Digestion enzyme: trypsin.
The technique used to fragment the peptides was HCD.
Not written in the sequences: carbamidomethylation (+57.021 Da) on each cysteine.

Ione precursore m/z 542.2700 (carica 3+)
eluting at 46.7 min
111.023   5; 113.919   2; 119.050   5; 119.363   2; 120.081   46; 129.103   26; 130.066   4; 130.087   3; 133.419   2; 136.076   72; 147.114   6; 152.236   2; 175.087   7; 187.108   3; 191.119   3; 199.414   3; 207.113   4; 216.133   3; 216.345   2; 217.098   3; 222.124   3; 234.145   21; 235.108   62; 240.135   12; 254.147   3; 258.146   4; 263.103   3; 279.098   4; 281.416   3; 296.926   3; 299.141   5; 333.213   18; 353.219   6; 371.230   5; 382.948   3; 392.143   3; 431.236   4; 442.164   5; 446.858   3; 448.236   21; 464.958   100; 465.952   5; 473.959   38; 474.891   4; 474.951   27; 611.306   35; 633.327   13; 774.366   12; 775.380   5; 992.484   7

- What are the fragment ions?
  immonium F = 120.081; y1-H2O = 129.103; y1-NH3 = 130.087; immonium Y = 136.076; y1 = 147.114; int VS = 187.108; y2-H2O = 216.133; y2 = 234.145; a2 = 235.108; int EK-H2O = 240.135; int EK = 258.146; b2 = 263.103; int YD = 279.098; y3 = 333.213; int EKI-H2O = 353.219; int EKI = 371.230; b3 = 392.143; int YYD = 442.164; y4 = 448.236; y5 = 611.306; b5 = 633.327; y6 = 774.366; y8 = 992.484

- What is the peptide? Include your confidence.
  DFEKIFAYYDVSK (99%)

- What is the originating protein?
  Secretagogin (SCGN, O76038), residues 201 to 213.

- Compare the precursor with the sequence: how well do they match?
  Theoretical m/z = 542.2680, thus error = +3.7 ppm.

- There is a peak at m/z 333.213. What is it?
  m/z 333.213 = y3; the last 3 residues (VSK), charge 1+.

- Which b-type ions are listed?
  b2, b3 and b5.